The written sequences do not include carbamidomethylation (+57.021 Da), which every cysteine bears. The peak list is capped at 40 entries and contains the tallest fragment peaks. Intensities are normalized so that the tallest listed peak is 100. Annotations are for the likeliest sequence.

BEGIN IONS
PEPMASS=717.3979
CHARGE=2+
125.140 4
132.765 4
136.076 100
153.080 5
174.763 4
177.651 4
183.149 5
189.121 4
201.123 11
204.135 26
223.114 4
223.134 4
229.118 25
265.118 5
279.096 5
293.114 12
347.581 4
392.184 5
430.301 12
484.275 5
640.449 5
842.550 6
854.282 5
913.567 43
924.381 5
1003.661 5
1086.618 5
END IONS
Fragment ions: 204.14 [y2], 430.30 [y4], 842.55 [y8], 913.57 [y9], 229.12 [b2], 392.18 [b3], 201.12 [a2], 265.12 [int. YE-28], 279.10 [int. DY], 293.11 [int. YE], 136.08 [Imm-Y]
Proposed sequence: LDYEAELAVIIGK [very high]
Formula: C66H108N14O21
Precursor mass error: -0.1 ppm
Bond coverage: 6 of 12
From protein: Putative fumarylacetoacetate hydrolase (NVIE_008040, A0A060HI98)
Observed mass: 1432.781 Da
Residues whose order the peaks leave open: L1-D2, E6-V9, G12-K13

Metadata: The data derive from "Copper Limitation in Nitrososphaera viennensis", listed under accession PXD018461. Sample species: Nitrososphaera viennensis EN76. Sample details: strain: EN76; material: cells; treatment: copper limitation (TETA chelator); time: 13 days; extract: TRIzol protein extract. The protease here was trypsin. Which instrument? Q Exactive Plus. Fragment peaks have been charge-reduced to 1+ wherever their charge could be determined.